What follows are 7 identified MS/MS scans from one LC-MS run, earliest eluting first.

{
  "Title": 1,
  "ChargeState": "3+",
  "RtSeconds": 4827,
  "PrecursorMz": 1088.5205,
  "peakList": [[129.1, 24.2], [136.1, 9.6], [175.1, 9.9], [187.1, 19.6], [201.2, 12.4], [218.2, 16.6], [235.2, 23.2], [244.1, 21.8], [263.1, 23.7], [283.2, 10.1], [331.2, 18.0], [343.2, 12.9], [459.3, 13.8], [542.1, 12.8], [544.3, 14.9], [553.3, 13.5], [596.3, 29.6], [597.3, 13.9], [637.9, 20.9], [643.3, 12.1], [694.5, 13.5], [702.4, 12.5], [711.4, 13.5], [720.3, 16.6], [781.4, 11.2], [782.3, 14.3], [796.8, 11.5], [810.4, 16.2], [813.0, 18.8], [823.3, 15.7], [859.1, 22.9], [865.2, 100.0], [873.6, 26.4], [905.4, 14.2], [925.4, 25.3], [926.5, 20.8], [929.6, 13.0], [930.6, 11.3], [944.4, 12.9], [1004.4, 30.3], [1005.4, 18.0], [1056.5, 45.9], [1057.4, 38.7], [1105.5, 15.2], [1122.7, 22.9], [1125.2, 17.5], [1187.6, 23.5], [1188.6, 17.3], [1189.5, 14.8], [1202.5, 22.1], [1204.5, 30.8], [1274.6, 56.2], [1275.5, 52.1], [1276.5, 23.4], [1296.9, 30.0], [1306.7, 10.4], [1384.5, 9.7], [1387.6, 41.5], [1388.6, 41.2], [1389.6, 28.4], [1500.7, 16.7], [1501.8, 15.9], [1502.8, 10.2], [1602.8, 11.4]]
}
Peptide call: MMVDKDGQVTVTNDGATILSMMDVDHQIAK (very high, 99%)
Modified residues: none; Precursor error: +1.7 ppm
Annotated peaks:
  218.2 y(2)+
  331.2 y(3)+
  459.3 y(4)+
  596.3 y(5)+
  711.4 y(6)+
  810.4 y(7)+
  925.4 y(8)+
  1056.5 y(9)+
  1187.6 y(10)+
  1274.6 y(11)+
  637.9 y(11)++
  1387.6 y(12)+
  1500.7 y(13)+
  865.2 y(16)++
  263.1 b(2)+
  905.4 b(8)+
  1004.4 b(9)+
  1105.5 b(10)+
  553.3 b(10)++
  1204.5 b(11)+
  796.8 b(15)++
  129.1 y(1)-H2O+
  201.2 y(2)-NH3+
  873.6 b(17)-H2O++
  720.3 b(6)+ or y(20)+++
  597.3 y(5)+ isotope
  1005.4 b(9)+ isotope
  1057.4 y(9)+ isotope
  1188.6 y(10)+ isotope
  1275.5 y(11)+ isotope
  1388.6 y(12)+ isotope
  1501.8 y(13)+ isotope

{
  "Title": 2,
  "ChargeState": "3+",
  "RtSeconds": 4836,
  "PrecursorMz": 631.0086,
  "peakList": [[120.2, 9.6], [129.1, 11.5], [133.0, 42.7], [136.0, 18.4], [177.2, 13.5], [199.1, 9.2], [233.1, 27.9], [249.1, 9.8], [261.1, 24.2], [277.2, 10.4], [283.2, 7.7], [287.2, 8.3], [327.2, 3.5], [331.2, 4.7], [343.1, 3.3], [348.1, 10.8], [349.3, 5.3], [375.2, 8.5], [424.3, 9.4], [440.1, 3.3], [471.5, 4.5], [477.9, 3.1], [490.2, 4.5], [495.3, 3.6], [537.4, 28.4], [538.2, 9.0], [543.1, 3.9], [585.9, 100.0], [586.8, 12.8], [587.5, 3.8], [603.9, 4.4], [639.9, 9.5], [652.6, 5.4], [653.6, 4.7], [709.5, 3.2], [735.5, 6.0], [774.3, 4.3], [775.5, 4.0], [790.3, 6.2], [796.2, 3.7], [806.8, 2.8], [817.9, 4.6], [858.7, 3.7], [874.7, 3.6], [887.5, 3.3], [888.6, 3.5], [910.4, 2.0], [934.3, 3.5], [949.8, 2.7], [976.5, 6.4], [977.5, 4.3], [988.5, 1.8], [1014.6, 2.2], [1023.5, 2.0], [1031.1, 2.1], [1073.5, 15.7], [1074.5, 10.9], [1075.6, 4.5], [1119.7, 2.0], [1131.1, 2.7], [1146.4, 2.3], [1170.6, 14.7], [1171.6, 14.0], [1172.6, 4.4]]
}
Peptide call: LFYLALPPSVYHDVTR (very high, 98%)
Modified residues: none; Precursor error: +0.0 ppm
Annotated peaks:
  375.2 y(3)+
  490.2 y(4)+
  790.3 y(6)+
  976.5 y(8)+
  1073.5 y(9)+
  1170.6 y(10)+
  585.9 y(10)++
  261.1 b(2)+
  424.3 b(3)+
  233.1 a(2)+
  537.4 y(9)++ or b(4)+
  120.2 Imm-F
  136.0 Imm-Y
  977.5 y(8)+ isotope
  1074.5 y(9)+ isotope

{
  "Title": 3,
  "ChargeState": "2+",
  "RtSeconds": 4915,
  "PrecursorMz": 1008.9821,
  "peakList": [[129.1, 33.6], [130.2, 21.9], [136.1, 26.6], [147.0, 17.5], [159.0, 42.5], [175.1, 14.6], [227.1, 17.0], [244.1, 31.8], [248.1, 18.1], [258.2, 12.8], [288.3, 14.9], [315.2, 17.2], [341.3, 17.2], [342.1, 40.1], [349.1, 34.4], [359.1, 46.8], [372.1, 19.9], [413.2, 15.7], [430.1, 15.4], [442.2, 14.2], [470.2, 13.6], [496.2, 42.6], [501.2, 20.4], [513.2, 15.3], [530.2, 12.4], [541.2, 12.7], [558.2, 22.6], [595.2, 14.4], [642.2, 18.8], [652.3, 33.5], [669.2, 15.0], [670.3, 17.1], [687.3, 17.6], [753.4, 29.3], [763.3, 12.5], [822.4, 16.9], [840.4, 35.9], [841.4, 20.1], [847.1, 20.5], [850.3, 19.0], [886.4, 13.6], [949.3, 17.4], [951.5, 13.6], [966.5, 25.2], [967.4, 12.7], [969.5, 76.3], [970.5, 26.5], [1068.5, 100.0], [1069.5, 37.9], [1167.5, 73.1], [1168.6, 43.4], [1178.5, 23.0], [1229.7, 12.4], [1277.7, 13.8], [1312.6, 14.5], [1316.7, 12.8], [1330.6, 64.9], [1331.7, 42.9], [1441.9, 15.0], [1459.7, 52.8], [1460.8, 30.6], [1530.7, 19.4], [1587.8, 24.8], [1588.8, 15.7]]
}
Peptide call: WGDAGAEYVVESTGVFTTK (very high, 99%)
Modified residues: none; Precursor error: +1.0 ppm; Species: Xenopus laevis
Annotated peaks:
  147.0 y(1)+
  248.1 y(2)+
  349.1 y(3)+
  496.2 y(4)+
  595.2 y(5)+
  652.3 y(6)+
  753.4 y(7)+
  840.4 y(8)+
  969.5 y(9)+
  1068.5 y(10)+
  1167.5 y(11)+
  1330.6 y(12)+
  1459.7 y(13)+
  1530.7 y(14)+
  1587.8 y(15)+
  244.1 b(2)+
  359.1 b(3)+
  430.1 b(4)+
  558.2 b(6)+
  687.3 b(7)+
  850.3 b(8)+
  949.3 b(9)+
  129.1 y(1)-H2O+
  951.5 y(9)-H2O+
  1312.6 y(12)-H2O+
  227.1 b(2)-NH3+
  470.2 b(5)-NH3+
  541.2 b(6)-NH3+
  669.2 b(7)-H2O+
  530.2 a(6)+
  822.4 y(8)-H2O+ or a(8)+
  136.1 Imm-Y
  841.4 y(8)+ isotope
  970.5 y(9)+ isotope
  1069.5 y(10)+ isotope
  1168.6 y(11)+ isotope
  1331.7 y(12)+ isotope
  1460.8 y(13)+ isotope
  1588.8 y(15)+ isotope

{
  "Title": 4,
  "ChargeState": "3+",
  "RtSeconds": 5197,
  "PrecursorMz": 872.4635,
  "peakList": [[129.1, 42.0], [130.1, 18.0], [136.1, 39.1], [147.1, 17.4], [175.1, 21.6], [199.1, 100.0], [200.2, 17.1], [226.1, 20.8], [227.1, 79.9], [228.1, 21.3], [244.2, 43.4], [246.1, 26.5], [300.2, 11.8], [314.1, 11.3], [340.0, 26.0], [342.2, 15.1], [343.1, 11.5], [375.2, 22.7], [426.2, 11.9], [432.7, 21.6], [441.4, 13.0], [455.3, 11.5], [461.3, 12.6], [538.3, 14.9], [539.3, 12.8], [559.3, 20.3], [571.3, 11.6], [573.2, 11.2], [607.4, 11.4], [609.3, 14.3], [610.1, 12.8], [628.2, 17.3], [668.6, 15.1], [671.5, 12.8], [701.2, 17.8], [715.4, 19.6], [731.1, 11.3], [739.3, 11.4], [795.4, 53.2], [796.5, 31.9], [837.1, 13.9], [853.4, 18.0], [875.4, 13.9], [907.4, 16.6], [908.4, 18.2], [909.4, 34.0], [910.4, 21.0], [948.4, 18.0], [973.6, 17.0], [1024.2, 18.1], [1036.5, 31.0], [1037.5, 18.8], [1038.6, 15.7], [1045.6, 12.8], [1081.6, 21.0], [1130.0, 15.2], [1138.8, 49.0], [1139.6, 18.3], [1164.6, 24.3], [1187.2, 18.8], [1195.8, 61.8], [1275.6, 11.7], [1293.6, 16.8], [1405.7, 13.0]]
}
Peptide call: LLLDNTQIVEALQKYPNCPTDVK (very high, 99%)
Modified residues: none; Precursor error: +0.4 ppm
Annotated peaks:
  147.1 y(1)+
  246.1 y(2)+
  559.3 y(5)+
  1036.5 y(9)+
  1164.6 y(10)+
  1405.7 y(12)+
  739.3 y(13)++
  853.4 y(15)++
  909.4 y(16)++
  973.6 y(17)++
  1024.2 y(18)++
  1138.8 y(20)++
  227.1 b(2)+
  455.3 b(4)+
  1139.6 b(10)+
  129.1 y(1)-H2O+
  199.1 a(2)+
  136.1 Imm-Y
  1037.5 y(9)+ isotope

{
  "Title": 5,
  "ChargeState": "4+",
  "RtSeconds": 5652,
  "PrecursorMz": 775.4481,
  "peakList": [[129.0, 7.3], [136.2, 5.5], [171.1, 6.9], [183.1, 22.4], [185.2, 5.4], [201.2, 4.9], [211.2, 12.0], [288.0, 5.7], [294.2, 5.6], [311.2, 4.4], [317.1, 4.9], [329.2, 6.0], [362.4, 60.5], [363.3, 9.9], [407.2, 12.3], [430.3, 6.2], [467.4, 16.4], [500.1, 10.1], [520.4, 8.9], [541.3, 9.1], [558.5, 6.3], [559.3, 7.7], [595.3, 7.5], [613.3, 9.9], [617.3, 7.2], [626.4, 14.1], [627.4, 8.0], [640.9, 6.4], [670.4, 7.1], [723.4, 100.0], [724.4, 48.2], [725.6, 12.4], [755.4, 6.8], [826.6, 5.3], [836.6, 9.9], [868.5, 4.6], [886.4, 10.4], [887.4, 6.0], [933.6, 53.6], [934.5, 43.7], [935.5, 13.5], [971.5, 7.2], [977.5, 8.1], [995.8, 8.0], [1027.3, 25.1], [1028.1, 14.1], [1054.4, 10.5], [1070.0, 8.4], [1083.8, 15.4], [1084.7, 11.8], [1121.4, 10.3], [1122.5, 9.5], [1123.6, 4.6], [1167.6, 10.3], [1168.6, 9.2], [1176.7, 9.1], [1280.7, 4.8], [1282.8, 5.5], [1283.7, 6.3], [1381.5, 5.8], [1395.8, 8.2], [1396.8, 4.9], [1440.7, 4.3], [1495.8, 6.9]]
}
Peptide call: LGGTTELVDIGKQKLPDGTEIPLPPVILGK (high, 90%)
Modified residues: none; Precursor error: -0.2 ppm
Annotated peaks:
  317.1 y(3)+
  626.4 y(6)+
  723.4 y(7)+
  362.4 y(7)++
  836.6 y(8)+
  933.6 y(9)+
  467.4 y(9)++
  995.8 y(29)+++
  171.1 b(2)+
  329.2 b(4)+
  559.3 b(6)+
  886.4 b(9)+
  1440.7 b(14)+
  1027.3 b(20)++
  1083.8 b(21)++
  129.0 y(1)-H2O+
  311.2 b(4)-H2O+
  541.3 b(6)-H2O+
  868.5 b(9)-H2O+
  1167.6 b(12)-NH3+
  724.4 y(7)+ isotope
  887.4 b(9)+ isotope
  1168.6 b(12)-NH3+ isotope

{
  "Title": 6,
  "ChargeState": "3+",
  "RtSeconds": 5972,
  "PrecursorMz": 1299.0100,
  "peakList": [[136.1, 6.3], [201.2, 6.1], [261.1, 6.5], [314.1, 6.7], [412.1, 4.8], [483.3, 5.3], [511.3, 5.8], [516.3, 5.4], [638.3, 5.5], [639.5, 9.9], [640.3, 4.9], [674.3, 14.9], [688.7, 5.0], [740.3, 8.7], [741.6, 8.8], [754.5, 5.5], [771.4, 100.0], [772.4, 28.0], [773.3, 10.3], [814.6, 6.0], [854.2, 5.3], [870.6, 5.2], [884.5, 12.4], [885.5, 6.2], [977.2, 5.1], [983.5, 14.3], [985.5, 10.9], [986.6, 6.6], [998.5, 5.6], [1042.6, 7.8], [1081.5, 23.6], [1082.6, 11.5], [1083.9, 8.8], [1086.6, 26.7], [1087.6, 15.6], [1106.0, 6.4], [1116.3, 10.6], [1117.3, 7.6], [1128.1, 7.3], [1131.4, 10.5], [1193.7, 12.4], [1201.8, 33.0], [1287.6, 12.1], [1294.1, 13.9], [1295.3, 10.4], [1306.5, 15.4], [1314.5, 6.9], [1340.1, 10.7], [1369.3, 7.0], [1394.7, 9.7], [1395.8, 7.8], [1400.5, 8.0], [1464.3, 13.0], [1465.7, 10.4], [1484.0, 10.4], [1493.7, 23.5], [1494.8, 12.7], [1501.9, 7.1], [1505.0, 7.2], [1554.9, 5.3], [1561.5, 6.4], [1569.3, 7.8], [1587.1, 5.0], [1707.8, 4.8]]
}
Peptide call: LFLHKTPEDPSEVPGGFLSDLNTNSLTTIPSALVER (high, 90%)
Modified residues: none; Precursor error: +0.8 ppm; Species: Xenopus laevis
Annotated peaks:
  516.3 y(4)+
  674.3 y(6)+
  771.4 y(7)+
  884.5 y(8)+
  985.5 y(9)+
  1086.6 y(10)+
  1501.9 y(14)+
  1201.8 y(23)++
  261.1 b(2)+
  511.3 b(4)+
  639.5 b(5)+
  740.3 b(6)+
  1081.5 b(9)+
  1394.7 b(12)+
  1493.7 b(13)+
  1083.9 b(20)++
  754.5 y(7)-NH3+
  1569.3 y(30)-H2O++
  483.3 a(4)+
  1340.1 b(25)-NH3++ or b(25)-H2O++
  1465.7 a(13)+ or y(28)++
  772.4 y(7)+ isotope
  885.5 y(8)+ isotope
  986.6 y(9)+ isotope
  1082.6 b(9)+ isotope
  1087.6 y(10)+ isotope
  1395.8 b(12)+ isotope
  1494.8 b(13)+ isotope

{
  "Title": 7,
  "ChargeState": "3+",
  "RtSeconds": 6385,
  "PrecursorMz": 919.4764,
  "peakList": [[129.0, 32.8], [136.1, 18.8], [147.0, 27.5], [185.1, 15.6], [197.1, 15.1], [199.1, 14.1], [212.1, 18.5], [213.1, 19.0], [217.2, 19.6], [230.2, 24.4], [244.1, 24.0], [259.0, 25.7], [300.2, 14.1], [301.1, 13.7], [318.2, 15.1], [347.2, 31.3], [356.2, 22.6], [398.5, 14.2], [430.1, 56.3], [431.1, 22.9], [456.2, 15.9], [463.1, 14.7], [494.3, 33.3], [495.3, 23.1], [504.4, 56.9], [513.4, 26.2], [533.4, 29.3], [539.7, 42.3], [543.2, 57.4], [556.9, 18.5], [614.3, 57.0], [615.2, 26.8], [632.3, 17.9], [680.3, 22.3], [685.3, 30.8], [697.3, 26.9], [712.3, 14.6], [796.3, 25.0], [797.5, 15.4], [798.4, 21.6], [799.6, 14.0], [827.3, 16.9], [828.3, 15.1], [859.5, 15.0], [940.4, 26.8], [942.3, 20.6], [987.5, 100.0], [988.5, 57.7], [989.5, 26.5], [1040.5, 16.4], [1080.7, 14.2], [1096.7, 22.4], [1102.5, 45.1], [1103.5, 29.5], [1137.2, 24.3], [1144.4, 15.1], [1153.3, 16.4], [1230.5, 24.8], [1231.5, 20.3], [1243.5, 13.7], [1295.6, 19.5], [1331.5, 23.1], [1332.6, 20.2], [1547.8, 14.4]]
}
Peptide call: QLIDQVVQTALSETQDPEEVSVTVK (very high, 99%)
Modified residues: none; Precursor error: -1.9 ppm
Annotated peaks:
  147.0 y(1)+
  347.2 y(3)+
  533.4 y(5)+
  632.3 y(6)+
  987.5 y(9)+
  494.3 y(9)++
  1102.5 y(10)+
  1230.5 y(11)+
  1331.5 y(12)+
  1547.8 y(14)+
  1144.4 y(21)++
  697.3 b(6)+
  796.3 b(7)+
  513.4 b(9)++
  129.0 y(1)-H2O+
  614.3 y(6)-H2O+
  680.3 b(6)-NH3+
  615.2 y(6)-H2O+ isotope
  988.5 y(9)+ isotope
  1103.5 y(10)+ isotope
  1231.5 y(11)+ isotope
  1332.6 y(12)+ isotope

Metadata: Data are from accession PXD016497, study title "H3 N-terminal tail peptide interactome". Origin (species): Xenopus laevis. Sample details: material: egg extract; extract: biotinylated H3.3 N-terminal tail peptide pull-down, streptavidin beads. Digested with trypsin. The fragmentation method was HCD, and the measurements were made on Orbitrap Fusion. The fragment scans are low resolution (about ±0.5 m/z).